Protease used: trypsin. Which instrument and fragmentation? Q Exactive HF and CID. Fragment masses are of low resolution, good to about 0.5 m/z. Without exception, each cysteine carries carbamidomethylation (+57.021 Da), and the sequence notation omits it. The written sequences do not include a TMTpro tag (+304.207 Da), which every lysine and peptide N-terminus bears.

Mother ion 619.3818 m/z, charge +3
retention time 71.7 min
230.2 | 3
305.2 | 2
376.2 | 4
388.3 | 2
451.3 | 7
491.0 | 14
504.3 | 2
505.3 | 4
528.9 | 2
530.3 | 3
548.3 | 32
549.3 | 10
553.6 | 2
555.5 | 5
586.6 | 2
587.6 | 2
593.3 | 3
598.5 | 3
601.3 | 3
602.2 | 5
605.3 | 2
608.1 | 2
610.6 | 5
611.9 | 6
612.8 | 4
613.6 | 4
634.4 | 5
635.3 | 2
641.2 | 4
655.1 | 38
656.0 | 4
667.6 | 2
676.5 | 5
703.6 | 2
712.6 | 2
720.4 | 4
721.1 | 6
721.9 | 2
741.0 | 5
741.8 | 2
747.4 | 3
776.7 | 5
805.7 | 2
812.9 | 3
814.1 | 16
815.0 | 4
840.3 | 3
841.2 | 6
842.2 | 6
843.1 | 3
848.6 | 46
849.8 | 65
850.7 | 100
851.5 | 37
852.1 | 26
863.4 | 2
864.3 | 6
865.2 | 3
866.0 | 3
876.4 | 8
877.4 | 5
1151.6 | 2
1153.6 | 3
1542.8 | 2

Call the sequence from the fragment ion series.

A neutral mass of 1855.124 Da follows from the precursor at m/z 619.3818 with charge 3+.

The b-ion series, read from the N-terminus, with a start of 1.007 (one proton):
b1 376.2: +375.2 = A with the terminal +304.21
b2 505.3: +129.1 = E
b3 634.4: +129.1 = E
b4 747.4: +113.0 = L/I
b5 876.4: +129.0 = E
Between the last b ion and the whole peptide (MH+ - H2O): 961.7 = a gap of unknown composition

Combined: AEELE<961.7>. These steps give only the mass of each gap. L is written for L/I.

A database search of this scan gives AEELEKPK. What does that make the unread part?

K[+304.2071]PK[+304.2071] accounts for the 961.7 gap (calc. 961.657).
Whole peptide: calculated 1855.124 Da, measured 1855.124.

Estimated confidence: 99%
Annotated peaks:
mz,ion
376.2,b1
451.3,y1
491.0,y3++
505.3,b2
530.3,y2-H2O
548.3,y2
549.3,y2 isotope
555.5,y4++
611.9,y5++
613.6,precursor-H2O+++
634.4,b3
635.3,b3 isotope
655.1,b6++
676.5,y6++
703.6,b7++
741.0,y7++
747.4,b4
876.4,b5
877.4,b5 isotope